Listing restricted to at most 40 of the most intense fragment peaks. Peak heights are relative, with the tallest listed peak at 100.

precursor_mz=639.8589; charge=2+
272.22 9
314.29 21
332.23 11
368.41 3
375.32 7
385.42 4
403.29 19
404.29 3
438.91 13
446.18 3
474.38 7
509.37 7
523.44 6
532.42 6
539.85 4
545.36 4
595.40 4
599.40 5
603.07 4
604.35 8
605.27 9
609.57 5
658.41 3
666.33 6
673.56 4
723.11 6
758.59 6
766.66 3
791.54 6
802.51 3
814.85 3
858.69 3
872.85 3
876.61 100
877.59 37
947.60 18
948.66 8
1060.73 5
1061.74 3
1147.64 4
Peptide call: MSLAPLTFGTLK 90%
Modifications: none
Elemental formula: C59H99N13O16S
Calculated mass: 1277.7053 Da
Bonds covered: 4 of 11
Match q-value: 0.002
Peak identities:
* 314.29 = b3-H2O
* 332.23 = b3
* 375.32 = a4
* 403.29 = b4
* 404.29 = b4 isotope
* 438.91 = y8(2+)
* 474.38 = y9(2+)
* 595.40 = b6-H2O
* 858.69 = y8-H2O
* 876.61 = y8
* 877.59 = y8 isotope
* 947.60 = y9
* 948.66 = y9 isotope
* 1060.73 = y10
* 1061.74 = y10 isotope
* 1147.64 = y11

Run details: Digestion enzyme: trypsin. Instrument = LTQ Orbitrap Velos. Expect fragment mass errors of up to 0.5 m/z.